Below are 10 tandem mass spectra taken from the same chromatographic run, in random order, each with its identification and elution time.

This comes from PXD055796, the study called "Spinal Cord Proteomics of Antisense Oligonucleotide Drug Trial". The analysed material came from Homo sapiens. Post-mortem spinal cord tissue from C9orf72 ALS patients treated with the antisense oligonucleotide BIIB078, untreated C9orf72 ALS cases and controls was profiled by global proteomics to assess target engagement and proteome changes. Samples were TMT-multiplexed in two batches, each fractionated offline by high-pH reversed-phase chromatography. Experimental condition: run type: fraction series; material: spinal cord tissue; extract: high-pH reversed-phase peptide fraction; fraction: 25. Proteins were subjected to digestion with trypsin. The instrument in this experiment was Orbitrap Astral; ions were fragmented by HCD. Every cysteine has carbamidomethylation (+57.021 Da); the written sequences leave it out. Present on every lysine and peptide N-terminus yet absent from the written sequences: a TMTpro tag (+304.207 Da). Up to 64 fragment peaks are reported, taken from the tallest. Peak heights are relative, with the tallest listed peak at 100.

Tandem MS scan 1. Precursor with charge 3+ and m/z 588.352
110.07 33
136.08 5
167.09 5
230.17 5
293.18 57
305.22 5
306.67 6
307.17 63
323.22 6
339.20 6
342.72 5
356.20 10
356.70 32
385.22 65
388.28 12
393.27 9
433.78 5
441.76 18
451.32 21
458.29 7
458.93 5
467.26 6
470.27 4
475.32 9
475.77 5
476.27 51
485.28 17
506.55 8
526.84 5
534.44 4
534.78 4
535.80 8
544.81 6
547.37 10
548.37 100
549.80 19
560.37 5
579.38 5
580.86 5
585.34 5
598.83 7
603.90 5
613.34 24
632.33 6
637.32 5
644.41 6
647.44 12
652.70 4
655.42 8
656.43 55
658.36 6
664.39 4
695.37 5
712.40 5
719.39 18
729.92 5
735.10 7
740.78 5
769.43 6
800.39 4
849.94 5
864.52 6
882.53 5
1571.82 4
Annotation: 451.32 is y1+ | 548.37 is y2+ | 647.44 is y3+ | 476.27 is b2+ | 613.34 is b3+ | 307.17 is b3++ | 712.40 is b4+ | 356.70 is b4++ | 769.43 is b5+ | 385.22 is b5++ | 441.76 is b6++ | 485.28 is b7++ | 864.52 is y5-NH3+ | 664.39 is y10-NH3++ | 549.80 is b8-H2O++ | 585.34 is a3+ | 110.07 is immonium H | 305.22 is tag ion
Shortlist:
- NGHVGISFVPK (prob. 99%)
RT (min): 5.6

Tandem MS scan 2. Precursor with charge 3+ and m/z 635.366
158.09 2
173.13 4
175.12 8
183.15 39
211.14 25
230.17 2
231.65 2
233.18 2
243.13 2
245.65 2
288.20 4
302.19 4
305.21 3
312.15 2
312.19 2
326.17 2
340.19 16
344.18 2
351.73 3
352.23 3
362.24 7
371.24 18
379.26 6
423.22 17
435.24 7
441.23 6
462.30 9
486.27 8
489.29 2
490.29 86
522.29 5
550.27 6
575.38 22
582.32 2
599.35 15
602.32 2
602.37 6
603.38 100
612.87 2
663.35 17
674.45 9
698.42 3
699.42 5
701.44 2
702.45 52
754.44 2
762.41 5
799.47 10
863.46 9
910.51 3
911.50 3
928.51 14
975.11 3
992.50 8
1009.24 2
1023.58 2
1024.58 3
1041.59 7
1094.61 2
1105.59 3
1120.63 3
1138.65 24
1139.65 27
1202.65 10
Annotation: 175.12 is y1+ | 288.20 is y2+ | 435.24 is y3+ | 550.27 is y4+ | 663.35 is y5+ | 762.41 is y6+ | 863.46 is y7+ | 992.50 is y8+ | 1105.59 is y9+ | 1202.65 is y10+ | 362.24 is b1+ | 490.29 is b2+ | 603.38 is b3+ | 702.45 is b4+ | 158.09 is y1-NH3+ | 371.24 is y3-CH4SO+ | 486.27 is y4-CH4SO+ | 599.35 is y5-CH4SO+ | 698.42 is y6-CH4SO+ | 799.47 is y7-CH4SO+ | 423.22 is y7-H2O++ | 928.51 is y8-CH4SO+ | 1041.59 is y9-CH4SO+ | 1138.65 is y10-CH4SO+ | 462.30 is a2+ | 575.38 is a3+ | 674.45 is a4+ | 183.15 is int. PL-CO | 211.14 is int. PL | 243.13 is int. LE | 326.17 is int. LET-H2O | 340.19 is int. PLE | 344.18 is int. LET | 441.23 is int. PLET | 305.21 is tag ion | 1139.65 is y10-CH4SO+ 13C
Shortlist:
- GQLVPLETVLDM[Oxidation]LR (prob. 99%)
RT (min): 15.0

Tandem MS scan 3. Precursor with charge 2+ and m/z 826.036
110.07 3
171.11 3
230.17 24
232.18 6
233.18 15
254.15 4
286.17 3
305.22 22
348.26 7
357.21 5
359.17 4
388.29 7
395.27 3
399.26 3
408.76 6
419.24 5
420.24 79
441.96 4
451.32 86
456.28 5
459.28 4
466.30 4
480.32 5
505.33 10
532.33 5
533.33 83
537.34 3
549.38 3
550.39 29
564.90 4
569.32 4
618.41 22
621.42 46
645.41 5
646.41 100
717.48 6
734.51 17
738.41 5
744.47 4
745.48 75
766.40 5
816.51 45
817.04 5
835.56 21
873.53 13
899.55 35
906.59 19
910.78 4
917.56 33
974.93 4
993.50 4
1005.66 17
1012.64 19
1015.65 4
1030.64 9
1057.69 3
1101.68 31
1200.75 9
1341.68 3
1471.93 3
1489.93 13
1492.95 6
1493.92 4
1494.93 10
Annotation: 451.32 is y1+ | 550.39 is y2+ | 621.42 is y3+ | 734.51 is y4+ | 835.56 is y5+ | 906.59 is y6+ | 1005.66 is y7+ | 420.24 is b1+ | 533.33 is b2+ | 646.41 is b3+ | 745.48 is b4+ | 816.51 is b5+ | 917.56 is b6+ | 1030.64 is b7+ | 1101.68 is b8+ | 1200.75 is b9+ | 717.48 is y4-NH3+ | 899.55 is b6-H2O+ | 1012.64 is b7-H2O+ | 505.33 is a2+ | 618.41 is a3+ | 817.04 is precursor-H2O++ | 171.11 is int. VA | 286.17 is int. ATI | 357.21 is int. ATIA | 305.22 is tag ion
Shortlist:
- DLIVATIAVK (prob. 99%)
RT (min): 12.0

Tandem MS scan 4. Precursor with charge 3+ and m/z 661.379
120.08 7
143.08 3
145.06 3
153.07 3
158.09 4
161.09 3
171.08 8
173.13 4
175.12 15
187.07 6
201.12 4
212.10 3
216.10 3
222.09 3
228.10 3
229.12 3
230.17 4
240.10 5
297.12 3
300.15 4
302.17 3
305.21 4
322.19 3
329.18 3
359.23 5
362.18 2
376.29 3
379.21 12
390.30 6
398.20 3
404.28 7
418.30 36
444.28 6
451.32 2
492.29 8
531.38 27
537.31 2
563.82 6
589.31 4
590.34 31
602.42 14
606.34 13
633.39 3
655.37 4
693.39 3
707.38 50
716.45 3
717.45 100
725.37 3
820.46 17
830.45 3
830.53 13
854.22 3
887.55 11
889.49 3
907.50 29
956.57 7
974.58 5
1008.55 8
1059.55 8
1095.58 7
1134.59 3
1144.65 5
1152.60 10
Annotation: 175.12 is y1+ | 322.19 is y2+ | 379.21 is y3+ | 492.29 is y4+ | 606.34 is y5+ | 707.38 is y6+ | 820.46 is y7+ | 907.50 is y8+ | 1008.55 is y9+ | 1095.58 is y10+ | 1152.60 is y11+ | 418.30 is b1+ | 531.38 is b2+ | 602.42 is b3+ | 717.45 is b4+ | 830.53 is b5+ | 887.55 is b6+ | 974.58 is b7+ | 158.09 is y1-NH3+ | 362.18 is y3-NH3+ | 589.31 is y5-NH3+ | 889.49 is y8-H2O+ | 1134.59 is y11-H2O+ | 956.57 is b7-H2O+ | 1144.65 is b9-H2O+ | 390.30 is a1+ | 655.37 is precursor-H2O+++ | 145.06 is int. GS | 173.13 is int. SI-CO | 187.07 is int. AD | 201.12 is int. SI | 216.10 is int. TN | 229.12 is int. DL | 300.15 is int. IAD | 302.17 is int. TSI | 329.18 is int. ITN | 120.08 is immonium F | 305.21 is tag ion
Shortlist:
- LIADLGSTSITNLGFR (prob. 99%)
RT (min): 14.1

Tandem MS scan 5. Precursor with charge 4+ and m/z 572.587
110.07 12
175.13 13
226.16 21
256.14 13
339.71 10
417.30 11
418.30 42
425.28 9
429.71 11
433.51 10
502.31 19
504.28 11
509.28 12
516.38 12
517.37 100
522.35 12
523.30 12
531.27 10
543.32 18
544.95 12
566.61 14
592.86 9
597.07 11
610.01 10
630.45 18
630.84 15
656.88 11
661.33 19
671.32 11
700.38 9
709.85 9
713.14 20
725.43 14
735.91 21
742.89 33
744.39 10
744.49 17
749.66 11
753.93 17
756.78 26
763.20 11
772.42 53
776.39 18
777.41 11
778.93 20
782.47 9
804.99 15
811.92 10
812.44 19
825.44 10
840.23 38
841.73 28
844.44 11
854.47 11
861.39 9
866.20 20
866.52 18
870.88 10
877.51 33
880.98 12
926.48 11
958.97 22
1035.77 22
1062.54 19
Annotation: 226.16 is y1++ | 522.35 is y2+ | 782.47 is y4+ | 543.32 is y6++ | 592.86 is y7++ | 772.42 is y10++ | 418.30 is b1+ | 517.37 is b2+ | 630.45 is b3+ | 744.49 is b4+
Shortlist:
- LVINTEEVFRPYAK (prob. 99%)
RT (min): 10.8

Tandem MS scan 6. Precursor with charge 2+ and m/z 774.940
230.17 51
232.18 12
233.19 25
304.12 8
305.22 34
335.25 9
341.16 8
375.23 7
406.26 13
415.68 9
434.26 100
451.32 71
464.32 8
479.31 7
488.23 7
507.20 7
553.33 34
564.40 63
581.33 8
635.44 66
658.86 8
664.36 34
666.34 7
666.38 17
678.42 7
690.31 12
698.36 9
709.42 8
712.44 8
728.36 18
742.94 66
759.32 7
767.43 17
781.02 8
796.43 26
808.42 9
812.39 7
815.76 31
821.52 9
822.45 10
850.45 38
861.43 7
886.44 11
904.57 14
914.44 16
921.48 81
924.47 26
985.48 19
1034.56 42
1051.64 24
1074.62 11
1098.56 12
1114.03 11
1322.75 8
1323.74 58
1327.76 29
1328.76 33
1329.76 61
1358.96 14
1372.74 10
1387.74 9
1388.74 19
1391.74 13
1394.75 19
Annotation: 451.32 is y1+ | 564.40 is y2+ | 635.44 is y3+ | 821.52 is y4+ | 434.26 is b1+ | 581.33 is b2+ | 728.36 is b3+ | 914.44 is b4+ | 985.48 is b5+ | 1098.56 is b6+ | 664.36 is b3-CH4SO+ | 850.45 is b4-CH4SO+ | 921.48 is b5-CH4SO+ | 1034.56 is b6-CH4SO+ | 406.26 is a1+ | 553.33 is a2+ | 886.44 is a4+ | 742.94 is precursor-CH4SO++ | 305.22 is tag ion
Shortlist:
- EFM[Oxidation]WALK (prob. 99%)
RT (min): 9.9

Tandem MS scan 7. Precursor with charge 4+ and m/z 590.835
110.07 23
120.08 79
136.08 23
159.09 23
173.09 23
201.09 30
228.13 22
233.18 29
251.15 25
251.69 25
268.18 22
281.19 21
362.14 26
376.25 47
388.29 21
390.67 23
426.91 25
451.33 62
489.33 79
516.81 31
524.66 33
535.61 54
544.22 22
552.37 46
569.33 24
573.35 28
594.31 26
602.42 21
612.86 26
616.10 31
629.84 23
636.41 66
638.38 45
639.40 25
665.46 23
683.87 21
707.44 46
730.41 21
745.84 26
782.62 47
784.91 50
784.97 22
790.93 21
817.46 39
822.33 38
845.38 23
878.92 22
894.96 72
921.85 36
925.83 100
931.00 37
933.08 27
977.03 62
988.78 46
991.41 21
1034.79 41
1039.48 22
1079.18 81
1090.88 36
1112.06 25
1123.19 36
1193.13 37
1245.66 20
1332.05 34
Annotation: 451.33 is y1+ | 552.37 is y2+ | 665.46 is y3+ | 376.25 is b1+ | 489.33 is b2+ | 636.41 is b3+ | 707.44 is b4+ | 268.18 is y2-NH3++ | 516.81 is y6-H2O++ | 573.35 is y7-H2O++ | 362.14 is int. ETM | 110.07 is immonium H | 120.08 is immonium F
Shortlist:
- ALFAETMELHTFLTK (prob. 99%)
RT (min): 14.0

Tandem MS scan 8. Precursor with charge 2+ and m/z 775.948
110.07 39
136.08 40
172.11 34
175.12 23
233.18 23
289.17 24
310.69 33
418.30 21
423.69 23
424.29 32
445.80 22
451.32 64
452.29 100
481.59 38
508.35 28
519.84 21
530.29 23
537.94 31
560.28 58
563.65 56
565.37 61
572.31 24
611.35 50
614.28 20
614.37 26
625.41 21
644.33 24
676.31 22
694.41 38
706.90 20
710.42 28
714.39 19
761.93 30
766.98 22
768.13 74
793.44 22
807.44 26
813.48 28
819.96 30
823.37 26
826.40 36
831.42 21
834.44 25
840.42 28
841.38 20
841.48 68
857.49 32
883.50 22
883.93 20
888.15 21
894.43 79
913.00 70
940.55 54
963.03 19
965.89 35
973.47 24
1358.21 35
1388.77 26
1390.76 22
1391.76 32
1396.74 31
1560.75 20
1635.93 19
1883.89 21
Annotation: 451.32 is y1+ | 611.35 is y2+ | 710.42 is y3+ | 857.49 is y4+ | 565.37 is b2+ | 694.41 is b3+ | 841.48 is b4+ | 940.55 is b5+ | 424.29 is a1+ | 813.48 is a4+
Shortlist:
- FIEFVCK (prob. 99%)
RT (min): 11.0

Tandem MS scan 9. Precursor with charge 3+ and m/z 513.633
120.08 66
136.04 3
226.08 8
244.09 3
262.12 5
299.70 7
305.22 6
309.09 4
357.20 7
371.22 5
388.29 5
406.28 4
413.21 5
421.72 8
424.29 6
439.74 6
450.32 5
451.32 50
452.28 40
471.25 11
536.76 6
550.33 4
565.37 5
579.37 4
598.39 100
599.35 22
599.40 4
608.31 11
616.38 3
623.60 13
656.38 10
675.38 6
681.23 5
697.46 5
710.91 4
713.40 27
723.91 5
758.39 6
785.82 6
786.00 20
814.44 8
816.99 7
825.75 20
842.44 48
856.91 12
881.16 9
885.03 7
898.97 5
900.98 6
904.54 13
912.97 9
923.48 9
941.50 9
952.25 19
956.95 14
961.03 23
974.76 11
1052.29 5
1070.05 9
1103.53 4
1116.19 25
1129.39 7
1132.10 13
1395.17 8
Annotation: 451.32 is y1+ | 598.39 is y2+ | 299.70 is y2++ | 697.46 is y3+ | 452.28 is b1+ | 599.35 is b2+ | 713.40 is b3+ | 842.44 is b4+ | 941.50 is b5+ | 424.29 is a1+ | 814.44 is a4+ | 226.08 is int. NE-H2O | 244.09 is int. NE | 262.12 is int. FN | 120.08 is immonium F
Shortlist:
- FFNEVFK (prob. 99%)
RT (min): 11.7

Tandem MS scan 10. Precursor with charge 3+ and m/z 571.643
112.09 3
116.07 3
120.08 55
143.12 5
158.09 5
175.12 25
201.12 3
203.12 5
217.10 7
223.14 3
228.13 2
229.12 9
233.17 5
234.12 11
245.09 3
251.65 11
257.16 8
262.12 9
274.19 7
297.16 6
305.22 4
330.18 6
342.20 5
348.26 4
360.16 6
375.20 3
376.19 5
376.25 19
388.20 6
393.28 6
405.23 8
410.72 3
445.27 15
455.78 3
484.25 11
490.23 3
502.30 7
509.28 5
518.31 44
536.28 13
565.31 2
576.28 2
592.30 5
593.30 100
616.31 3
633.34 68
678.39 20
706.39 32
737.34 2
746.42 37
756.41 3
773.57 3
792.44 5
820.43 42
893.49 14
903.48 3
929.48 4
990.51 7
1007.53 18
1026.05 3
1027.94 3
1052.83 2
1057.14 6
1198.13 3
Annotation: 175.12 is y1+ | 274.19 is y2+ | 405.23 is y3+ | 518.31 is y4+ | 633.34 is y5+ | 746.42 is y6+ | 893.49 is y7+ | 1007.53 is y8+ | 376.25 is b1+ | 536.28 is b2+ | 593.30 is b3+ | 706.39 is b4+ | 820.43 is b5+ | 158.09 is y1-NH3+ | 257.16 is y2-NH3+ | 388.20 is y3-NH3+ | 616.31 is y5-NH3+ | 990.51 is y8-NH3+ | 348.26 is a1+ | 565.31 is a3+ | 678.39 is a4+ | 792.44 is a5+ | 201.12 is int. ID-CO | 228.13 is int. LN | 229.12 is int. ID | 234.12 is int. NF-CO | 262.12 is int. NF | 342.20 is int. IDL | 360.16 is int. DLM | 375.20 is int. LNF | 376.19 is int. FID | 490.23 is int. NFID | 112.09 is immonium R-NH3 | 120.08 is immonium F | 305.22 is tag ion
Shortlist:
- ACGLNFIDLMVR (prob. 99%)
RT (min): 14.0